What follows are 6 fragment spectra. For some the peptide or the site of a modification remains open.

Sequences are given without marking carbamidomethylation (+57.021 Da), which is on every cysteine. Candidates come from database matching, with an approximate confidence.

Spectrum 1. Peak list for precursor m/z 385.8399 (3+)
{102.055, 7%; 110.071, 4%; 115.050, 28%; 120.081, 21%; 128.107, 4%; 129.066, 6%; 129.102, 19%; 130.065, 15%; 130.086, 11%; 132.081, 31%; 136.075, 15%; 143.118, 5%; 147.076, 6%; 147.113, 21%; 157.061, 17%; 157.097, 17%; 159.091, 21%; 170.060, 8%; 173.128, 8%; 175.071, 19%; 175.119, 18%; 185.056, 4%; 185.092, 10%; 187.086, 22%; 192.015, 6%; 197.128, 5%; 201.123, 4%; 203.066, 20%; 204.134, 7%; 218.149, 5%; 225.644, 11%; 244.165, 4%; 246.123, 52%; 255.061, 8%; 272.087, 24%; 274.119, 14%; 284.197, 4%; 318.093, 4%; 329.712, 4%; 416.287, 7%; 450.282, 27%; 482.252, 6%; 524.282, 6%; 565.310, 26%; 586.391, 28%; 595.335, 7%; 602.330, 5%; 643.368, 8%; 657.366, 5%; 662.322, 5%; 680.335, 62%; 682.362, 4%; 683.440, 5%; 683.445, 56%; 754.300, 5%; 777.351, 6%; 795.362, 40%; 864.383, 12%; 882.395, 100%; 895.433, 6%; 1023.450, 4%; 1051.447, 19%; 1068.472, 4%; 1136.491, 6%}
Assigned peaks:
y7	882.40
y5	680.34
a2	246.12
y6	795.36
y3	450.28
y4	565.31
immonium F	120.08
immonium W	159.09
y1	147.11
internal-SD	203.07
internal-SD-CO	175.07
y8-NH3	1051.45
y1-H2O	129.10
b2	274.12
y7-H2O	864.38
y3²⁺	225.64
y1-NH3	130.09
y6-H2O	777.35
y5-H2O	662.32
internal-SD-H2O	185.06
y8	1068.47
internal-SDD	318.09
Best match: SWSDDDFRK
Confidence in the match: 0.99
Calculated mass: 1154.4993 Da; Mass error: -1.2 ppm; Backbone bonds with an ion: 7 of 8; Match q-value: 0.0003

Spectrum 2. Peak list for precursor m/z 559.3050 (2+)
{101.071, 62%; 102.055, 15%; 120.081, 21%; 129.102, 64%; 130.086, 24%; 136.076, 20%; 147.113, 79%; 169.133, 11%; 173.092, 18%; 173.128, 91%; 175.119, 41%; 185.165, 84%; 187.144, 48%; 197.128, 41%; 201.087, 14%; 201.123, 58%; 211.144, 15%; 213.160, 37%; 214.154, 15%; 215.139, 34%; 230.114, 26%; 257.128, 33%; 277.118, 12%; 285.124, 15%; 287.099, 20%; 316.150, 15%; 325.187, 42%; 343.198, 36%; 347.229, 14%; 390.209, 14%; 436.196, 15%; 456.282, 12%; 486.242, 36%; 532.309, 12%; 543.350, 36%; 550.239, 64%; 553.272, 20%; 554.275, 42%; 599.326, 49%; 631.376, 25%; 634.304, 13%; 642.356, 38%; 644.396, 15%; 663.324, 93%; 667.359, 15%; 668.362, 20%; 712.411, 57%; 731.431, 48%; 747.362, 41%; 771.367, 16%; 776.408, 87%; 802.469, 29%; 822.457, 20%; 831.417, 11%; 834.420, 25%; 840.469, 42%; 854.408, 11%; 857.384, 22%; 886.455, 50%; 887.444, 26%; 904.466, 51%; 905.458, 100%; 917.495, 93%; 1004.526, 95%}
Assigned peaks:
y10	1004.53
y9	917.50
a2	173.13
y1	147.11
y1-H2O	129.10
b2	201.12
y7	731.43
y5	543.35
y8	802.47
y1-NH3	130.09
b3	316.15
y6	644.40
y3	347.23
Best match: LSDASTPVSIK
Confidence in the match: 0.90
Calculated mass: 1116.6027 Da; Mass error: -6.4 ppm; Backbone bonds with an ion: 8 of 10; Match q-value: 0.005

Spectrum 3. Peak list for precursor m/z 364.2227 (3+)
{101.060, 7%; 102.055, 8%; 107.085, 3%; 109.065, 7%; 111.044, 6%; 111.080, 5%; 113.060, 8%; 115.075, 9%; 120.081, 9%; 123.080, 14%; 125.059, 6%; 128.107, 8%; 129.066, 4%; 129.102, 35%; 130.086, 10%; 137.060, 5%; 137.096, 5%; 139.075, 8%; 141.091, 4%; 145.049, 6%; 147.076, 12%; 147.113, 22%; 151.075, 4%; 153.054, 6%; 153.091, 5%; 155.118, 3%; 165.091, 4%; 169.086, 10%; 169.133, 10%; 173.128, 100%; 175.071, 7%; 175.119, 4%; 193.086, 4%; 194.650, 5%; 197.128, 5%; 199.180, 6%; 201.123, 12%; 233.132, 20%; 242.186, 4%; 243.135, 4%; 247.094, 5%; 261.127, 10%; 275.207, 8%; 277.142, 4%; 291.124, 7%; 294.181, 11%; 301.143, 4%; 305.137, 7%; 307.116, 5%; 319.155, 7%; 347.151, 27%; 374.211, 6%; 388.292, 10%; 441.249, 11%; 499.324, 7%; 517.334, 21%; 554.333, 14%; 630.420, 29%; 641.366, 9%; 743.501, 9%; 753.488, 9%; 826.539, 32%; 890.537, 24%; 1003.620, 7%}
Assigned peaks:
a2	173.13
y1-H2O	129.10
y7-CH4SO	826.54
y5	630.42
y7	890.54
y1	147.11
y4	517.33
b2	201.12
y1-NH3	130.09
y3	388.29
y6	743.50
immonium E	102.06
y2	275.21
y4-H2O	499.32
y8	1003.62
internal-IM(+15.99)L	374.21
y3²⁺	194.65
Best match: SIM(+15.99)LLELKK
Confidence in the match: 0.50
Next best: SIM(+15.99)LIELKK (0.50)
Mass alone cannot separate the I and L versions.

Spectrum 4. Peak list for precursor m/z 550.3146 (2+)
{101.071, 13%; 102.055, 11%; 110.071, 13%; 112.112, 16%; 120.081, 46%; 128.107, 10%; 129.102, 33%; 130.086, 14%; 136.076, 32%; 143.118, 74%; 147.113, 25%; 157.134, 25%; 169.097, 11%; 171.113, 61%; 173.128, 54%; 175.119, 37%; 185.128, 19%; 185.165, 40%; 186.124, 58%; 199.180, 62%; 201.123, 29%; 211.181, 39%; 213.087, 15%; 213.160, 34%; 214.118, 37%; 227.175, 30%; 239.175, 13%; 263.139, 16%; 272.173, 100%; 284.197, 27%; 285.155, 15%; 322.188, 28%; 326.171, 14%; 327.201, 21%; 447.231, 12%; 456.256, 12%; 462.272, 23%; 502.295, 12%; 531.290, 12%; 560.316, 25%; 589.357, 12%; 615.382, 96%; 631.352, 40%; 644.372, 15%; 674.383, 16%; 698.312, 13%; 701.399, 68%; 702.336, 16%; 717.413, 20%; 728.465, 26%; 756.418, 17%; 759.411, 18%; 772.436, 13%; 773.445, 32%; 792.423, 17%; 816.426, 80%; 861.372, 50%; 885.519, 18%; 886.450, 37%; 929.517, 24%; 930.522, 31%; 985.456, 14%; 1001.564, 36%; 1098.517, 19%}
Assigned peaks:
y8	816.43
a2	143.12
b2	171.11
y6	631.35
y1	175.12
b3	284.20
y5	560.32
y9	929.52
y7	759.41
immonium Q	101.07
y4	447.23
y9-H2O²⁺	456.26
Best match: GILGQALQSGR
Confidence in the match: 0.99
Calculated mass: 1098.6146 Da; Mass error: +0.1 ppm; Backbone bonds with an ion: 7 of 10; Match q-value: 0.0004

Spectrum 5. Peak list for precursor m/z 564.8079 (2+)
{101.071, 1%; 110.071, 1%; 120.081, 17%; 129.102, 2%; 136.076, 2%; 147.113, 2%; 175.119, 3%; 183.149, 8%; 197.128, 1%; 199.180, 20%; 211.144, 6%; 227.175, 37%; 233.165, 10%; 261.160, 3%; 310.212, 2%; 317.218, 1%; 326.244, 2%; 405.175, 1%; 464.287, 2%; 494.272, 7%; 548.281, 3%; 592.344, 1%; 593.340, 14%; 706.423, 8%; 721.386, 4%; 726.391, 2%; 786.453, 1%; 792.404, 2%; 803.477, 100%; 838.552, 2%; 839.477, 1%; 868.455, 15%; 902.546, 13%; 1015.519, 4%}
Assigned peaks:
immonium F	120.08
y7	868.46
a2	233.17
y8	1015.52
y6	721.39
b2	261.16
y1	147.11
y4	464.29
y1-H2O	129.10
y5	592.34
immonium Q	101.07
y3	317.22
Best match: LFFEQFGIK
Confidence in the match: 0.99
Calculated mass: 1127.6015 Da; Mass error: -0.3 ppm; Backbone bonds with an ion: 7 of 8; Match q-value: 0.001

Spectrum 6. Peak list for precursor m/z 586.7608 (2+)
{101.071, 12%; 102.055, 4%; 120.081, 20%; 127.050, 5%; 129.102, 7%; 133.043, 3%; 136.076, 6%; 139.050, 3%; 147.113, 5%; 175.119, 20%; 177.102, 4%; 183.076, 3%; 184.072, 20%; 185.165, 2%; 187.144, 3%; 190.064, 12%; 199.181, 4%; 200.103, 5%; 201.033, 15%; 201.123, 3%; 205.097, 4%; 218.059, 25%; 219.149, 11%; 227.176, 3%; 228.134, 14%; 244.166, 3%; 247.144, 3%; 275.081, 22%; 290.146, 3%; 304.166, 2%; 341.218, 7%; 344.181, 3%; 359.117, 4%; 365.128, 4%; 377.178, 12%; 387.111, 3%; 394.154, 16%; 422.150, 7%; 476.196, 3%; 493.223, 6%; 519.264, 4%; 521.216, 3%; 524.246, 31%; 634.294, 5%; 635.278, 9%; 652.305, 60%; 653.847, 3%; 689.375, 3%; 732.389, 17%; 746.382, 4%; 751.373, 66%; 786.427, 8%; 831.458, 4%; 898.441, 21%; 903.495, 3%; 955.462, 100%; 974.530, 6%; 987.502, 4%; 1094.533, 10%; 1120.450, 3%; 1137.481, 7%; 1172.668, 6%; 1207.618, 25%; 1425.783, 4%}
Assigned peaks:
y8	955.46
y6	751.37
y5	652.31
y4	524.25
b2	218.06
b3	275.08
y7	898.44
immonium F	120.08
y1	175.12
a4	394.15
internal-VQ	228.13
y3	377.18
a2	190.06
immonium Q	101.07
internal-FV-CO	219.15
y5-NH3	635.28
b4	422.15
a5	493.22
y5-H2O	634.29
internal-CGF	365.13
internal-GF	205.10
internal-GF-CO	177.10
internal-FV	247.14
b5	521.22
y2	290.15
immonium C(cam)	133.04
internal-GFV	304.17
Best match: GCGFVQFSDR
Confidence in the match: 0.99
Calculated mass: 1171.5080 Da; Mass error: -0.8 ppm; Backbone bonds with an ion: 8 of 9; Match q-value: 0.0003

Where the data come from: Sampled organism(s): Nicotiana benthamiana. Enzyme: trypsin. Note that fragments of known charge are reported as if singly charged.